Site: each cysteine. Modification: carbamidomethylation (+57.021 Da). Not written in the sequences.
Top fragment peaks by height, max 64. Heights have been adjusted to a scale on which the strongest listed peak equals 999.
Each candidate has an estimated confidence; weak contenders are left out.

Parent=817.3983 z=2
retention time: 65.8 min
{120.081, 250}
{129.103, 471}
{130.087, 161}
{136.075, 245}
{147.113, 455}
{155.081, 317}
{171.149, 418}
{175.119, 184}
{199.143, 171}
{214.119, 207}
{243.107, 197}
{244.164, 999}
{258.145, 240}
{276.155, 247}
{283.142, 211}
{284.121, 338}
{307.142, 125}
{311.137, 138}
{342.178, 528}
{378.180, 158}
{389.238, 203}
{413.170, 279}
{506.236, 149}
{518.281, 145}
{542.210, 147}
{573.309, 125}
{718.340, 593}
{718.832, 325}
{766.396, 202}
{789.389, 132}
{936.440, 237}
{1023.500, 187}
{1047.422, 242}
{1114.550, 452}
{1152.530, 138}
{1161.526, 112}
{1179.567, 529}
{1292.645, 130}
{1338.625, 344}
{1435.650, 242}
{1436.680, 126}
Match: VVPGEEEQTFEIEK 99%
Mods: none; Calculated monoisotopic mass: 1632.7883 Da; Mass error: -3.8 ppm; Backbone bonds with an ion: 9 of 13; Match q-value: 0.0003; From protein: Tissue-type plasminogen activator (Plat, P19637); Species: Rattus norvegicus; Measured neutral mass: 1632.782 Da
Ion assignments: 120.081 -> imm. F | 129.103 -> y1-18 | 130.087 -> y1-17 | 147.113 -> y1 | 171.149 -> a2 | 199.143 -> b2 | 258.145 -> y2-18 | 276.155 -> y2 | 389.238 -> y3 | 413.170 -> internal PGEE | 518.281 -> y4 | 542.210 -> internal PGEEE | 718.340 -> y12^2 | 766.396 -> y6 | 1023.500 -> y8 | 1152.530 -> y9 | 1338.625 -> y11 | 1435.650 -> y12
Apparently also in the isolation window: VNQIGSVTESLQACK [z=2] - 214.119 -> b2 | 307.142 -> y2 | 342.178 -> b3 | 378.180 -> y3 | 506.236 -> y4 | 936.440 -> y8 | 1179.567 -> y11 | 1292.645 -> y12

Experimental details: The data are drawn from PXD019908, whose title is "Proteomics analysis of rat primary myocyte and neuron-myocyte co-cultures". The biological source of the sample is Rattus norvegicus. Conditions of this sample: material: neonatal cardiomyocyte and sympathetic neuron co-culture cells; treatment: co-culture with sympathetic stellate neurons. The proteins underwent trypsin digestion. Instrument | Q Exactive.